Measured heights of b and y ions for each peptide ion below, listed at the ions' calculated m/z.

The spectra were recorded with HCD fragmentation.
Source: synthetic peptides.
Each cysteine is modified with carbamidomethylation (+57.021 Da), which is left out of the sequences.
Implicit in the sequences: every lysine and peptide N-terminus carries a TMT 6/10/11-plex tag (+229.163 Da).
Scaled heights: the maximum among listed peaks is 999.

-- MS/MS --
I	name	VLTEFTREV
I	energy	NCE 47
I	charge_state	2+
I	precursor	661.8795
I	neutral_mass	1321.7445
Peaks
329.2386,999 "b(1)"
672.4130,939 "b(4)"
442.3227,559 "b(2)"
543.3704,509 "b(3)"
326.1767,300 "y(5)++"
651.3461,240 "y(5)"
819.4814,180 "b(5)"
994.5204,140 "y(8)"
403.2299,110 "y(3)"
504.2776,90 "y(4)"
881.4363,80 "y(7)"
118.0863,60 "y(1)"
780.3887,60 "y(6)"
920.5291,50 "b(6)"
247.1288,30 "y(2)"
538.8187,30 "b(7)++"

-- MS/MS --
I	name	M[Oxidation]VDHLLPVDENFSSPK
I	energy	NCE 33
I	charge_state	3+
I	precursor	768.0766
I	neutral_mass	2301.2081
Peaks
473.3285,999 "y(2)"
364.6836,629 "b(4)++"
647.3926,579 "y(4)"
421.2256,410 "b(5)++"
560.3605,340 "y(3)"
728.3599,330 "b(4)"
954.5280,300 "b(6)"
841.4440,210 "b(5)"
376.2757,190 "y(1)"
794.4610,190 "y(5)"
477.7676,180 "b(6)++"
591.3010,150 "b(3)"
908.5039,140 "y(6)"
674.8510,100 "y(10)++"
1348.6946,90 "y(10)"
633.3417,70 "b(9)++"
1152.5735,70 "y(8)"
1037.5465,50 "y(7)"
237.1679,40 "y(2)++"
526.2940,40 "b(7)++"
697.8630,30 "b(10)++"
731.3930,30 "y(11)++"
754.8845,30 "b(11)++"
280.6839,20 "y(3)++"

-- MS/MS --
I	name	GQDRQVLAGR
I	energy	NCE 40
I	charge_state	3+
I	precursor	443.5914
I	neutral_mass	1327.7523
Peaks
175.1190,999 "y(1)"
416.2616,200 "y(4)"
530.2772,200 "b(3)"
400.2485,190 "y(7)++"
232.1404,150 "y(2)"
303.1775,150 "y(3)"
343.6928,110 "b(4)++"
407.7221,110 "b(5)++"
457.2563,100 "b(6)++"
515.3300,90 "y(5)"
513.7983,80 "b(7)++"
577.8276,80 "b(9)++"
643.3886,80 "y(6)"
287.1917,60 "b(1)"
415.2502,60 "b(2)"
457.7620,60 "y(8)++"
549.3169,60 "b(8)++"
686.3783,30 "b(4)"

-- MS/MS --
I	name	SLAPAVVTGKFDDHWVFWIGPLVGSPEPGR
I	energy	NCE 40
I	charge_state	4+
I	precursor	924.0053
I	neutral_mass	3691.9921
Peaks
880.5034,999 "b(13)++"
1065.5687,849 "y(11)"
633.0243,589 "b(14)+++"
501.3234,490 "b(3)"
949.0328,480 "b(14)++"
329.1932,380 "y(3)"
669.4133,370 "b(5)"
768.4817,360 "b(6)"
1008.5472,330 "y(10)"
699.3420,310 "y(7)"
1178.6528,280 "y(12)"
430.2863,190 "b(2)"
728.0735,190 "b(16)+++"
822.9899,190 "b(12)++"
695.0507,170 "b(15)+++"
798.4105,170 "y(8)"
175.1190,150 "y(1)"
1364.7321,150 "y(13)"
691.9422,120 "b(10)++"
1511.8005,120 "y(14)"
555.2885,110 "y(5)"
867.5501,110 "b(7)"
317.2022,90 "b(1)"
777.0964,90 "b(17)+++"
1512.8003,90 "y(25)++"
1091.6067,80 "b(16)++"
911.4945,70 "y(9)"
642.3206,60 "y(6)"
765.4764,60 "b(11)++"
1042.0725,60 "b(15)++"
968.5978,50 "b(8)"
1165.1409,30 "b(17)++"
1610.8689,30 "y(15)"
598.3762,20 "b(4)"
1032.5483,20 "y(26)+++"

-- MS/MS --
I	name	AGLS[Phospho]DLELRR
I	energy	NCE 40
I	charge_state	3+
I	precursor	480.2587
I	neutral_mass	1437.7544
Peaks
343.7190,999 "y(5)++"
175.1190,500 "y(1)"
222.6557,400 "y(3)++"
358.2288,160 "b(2)"
301.2073,90 "b(1)"
471.3128,80 "b(3)"
444.3041,60 "y(3)"
573.3467,50 "y(4)"
287.1770,30 "y(4)++"
401.2325,30 "y(6)++"
686.4308,30 "y(5)"
166.1137,20 "y(2)++"
331.2201,10 "y(2)"

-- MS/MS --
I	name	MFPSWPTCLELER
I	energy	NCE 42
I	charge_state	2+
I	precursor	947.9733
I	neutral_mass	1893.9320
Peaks
361.2107,999 "b(1)"
175.1190,410 "y(1)"
508.2791,380 "b(2)"
417.2456,170 "y(3)"
692.3639,160 "b(4)"
1017.5034,150 "y(8)"
878.4432,110 "b(5)"
1387.6675,110 "y(11)"
304.1616,60 "y(2)"
659.3723,60 "y(5)"
546.2882,40 "y(4)"
819.4029,40 "y(6)"
1290.6147,40 "y(10)"
920.4506,30 "y(7)"
605.3318,20 "b(3)"
1534.7358,20 "y(12)"

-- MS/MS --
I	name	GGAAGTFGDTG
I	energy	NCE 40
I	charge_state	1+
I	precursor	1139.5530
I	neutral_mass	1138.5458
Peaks
415.2502,999 "b(3)"
344.2131,749 "b(2)"
486.2874,529 "b(4)"
543.3088,480 "b(5)"
287.1917,310 "b(1)"
644.3565,140 "b(6)"
963.4733,40 "b(9)"
177.0870,30 "y(2)"
791.4249,30 "b(7)"
848.4464,20 "b(8)"